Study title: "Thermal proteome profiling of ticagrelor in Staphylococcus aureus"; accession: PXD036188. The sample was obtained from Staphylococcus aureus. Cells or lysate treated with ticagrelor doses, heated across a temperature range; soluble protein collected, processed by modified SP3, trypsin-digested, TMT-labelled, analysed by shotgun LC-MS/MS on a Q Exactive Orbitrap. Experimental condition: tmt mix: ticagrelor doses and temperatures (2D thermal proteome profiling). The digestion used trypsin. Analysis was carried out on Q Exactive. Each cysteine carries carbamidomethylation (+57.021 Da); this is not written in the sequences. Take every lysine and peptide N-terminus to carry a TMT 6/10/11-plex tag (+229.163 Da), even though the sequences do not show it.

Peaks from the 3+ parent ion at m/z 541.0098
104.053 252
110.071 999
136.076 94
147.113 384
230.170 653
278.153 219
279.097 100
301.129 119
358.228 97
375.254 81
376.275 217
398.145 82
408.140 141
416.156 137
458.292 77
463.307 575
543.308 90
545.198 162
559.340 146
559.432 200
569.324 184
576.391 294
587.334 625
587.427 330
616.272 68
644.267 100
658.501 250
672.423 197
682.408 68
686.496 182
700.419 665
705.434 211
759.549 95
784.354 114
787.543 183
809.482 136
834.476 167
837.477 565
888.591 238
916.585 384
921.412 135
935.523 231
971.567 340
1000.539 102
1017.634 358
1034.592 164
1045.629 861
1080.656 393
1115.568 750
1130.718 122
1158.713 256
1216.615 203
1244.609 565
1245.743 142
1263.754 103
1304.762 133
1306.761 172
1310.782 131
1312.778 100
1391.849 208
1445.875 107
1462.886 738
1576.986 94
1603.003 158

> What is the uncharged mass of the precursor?
1620.008 Da, where the mass equals 3 times (m/z − 1.00728).

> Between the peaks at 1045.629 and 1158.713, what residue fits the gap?
The gap equals 113.084 and corresponds to leucine or isoleucine (L/I), which has a residue mass of 113.084.

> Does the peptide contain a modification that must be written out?
No, none to report.

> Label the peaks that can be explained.
y1 +K	376.28
y2 +S	463.31
y3 +I	576.39
y4 +E	705.43
y5 +E	834.48
y6 +T	935.52
y7 +V	1034.59
b1 +K	587.43
b2 +V	686.50
b3 +T	787.54
b4 +E	916.59
b5 +E	1045.63
b6 +I	1158.71
b7 +S	1245.74
a1	559.43
a2	658.50
a3	759.55
a4	888.59
a5	1017.63
a6	1130.72
cleaved tag	230.17

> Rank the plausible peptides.
  KVTEEISK	99%

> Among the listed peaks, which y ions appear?
y1, y2, y3, y4, y5, y6 and y7.

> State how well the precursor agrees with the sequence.
Calculation gives m/z 541.0095, hence an error of +0.6 ppm.